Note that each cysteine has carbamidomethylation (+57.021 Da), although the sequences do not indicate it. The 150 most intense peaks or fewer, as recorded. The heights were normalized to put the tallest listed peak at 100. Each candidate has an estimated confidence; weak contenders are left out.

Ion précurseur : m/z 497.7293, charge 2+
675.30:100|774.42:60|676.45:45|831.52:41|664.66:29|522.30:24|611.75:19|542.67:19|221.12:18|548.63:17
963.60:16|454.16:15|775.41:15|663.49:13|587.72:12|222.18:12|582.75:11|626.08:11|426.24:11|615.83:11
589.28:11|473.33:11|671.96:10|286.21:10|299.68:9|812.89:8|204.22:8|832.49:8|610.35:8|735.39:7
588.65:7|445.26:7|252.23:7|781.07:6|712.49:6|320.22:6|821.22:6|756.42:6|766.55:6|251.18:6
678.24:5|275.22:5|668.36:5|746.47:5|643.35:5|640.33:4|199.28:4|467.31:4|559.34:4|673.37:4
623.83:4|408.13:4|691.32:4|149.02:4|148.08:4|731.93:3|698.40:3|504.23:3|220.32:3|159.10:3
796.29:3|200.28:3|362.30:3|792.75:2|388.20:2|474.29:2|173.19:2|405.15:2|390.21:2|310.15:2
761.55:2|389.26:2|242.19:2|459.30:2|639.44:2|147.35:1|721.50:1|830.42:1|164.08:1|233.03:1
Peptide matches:
1. YGVSDYYK (prob. 99%)
Molecular formula: C47H63N9O15
Calculated monoisotopic mass: 993.4444 Da
Precursor error: -0.3 ppm
Matched intensity: 44%
Backbone bonds with an ion: 4 of 7
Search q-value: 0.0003
Species: Streptococcus sp.
Identified fragments:
b2	221.12
b3	320.22
y3	473.33
y3 isotope	474.29
b5-H2O	504.23
b5	522.30
y5	675.30
y5 isotope	676.45
y6-H2O	756.42
y6	774.42
y6 isotope	775.41
b7-H2O	830.42
y7	831.52
y7 isotope	832.49

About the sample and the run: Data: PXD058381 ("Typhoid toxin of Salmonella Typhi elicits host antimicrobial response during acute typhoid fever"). The biological material was derived from Homo sapiens. The sample: material: blood plasma, immunodepleted of 14 abundant proteins. Enzyme used for proteolysis: trypsin. Instrument: LTQ Orbitrap Elite (fragmentation by CID). The fragment scans are low resolution (about ±0.5 m/z).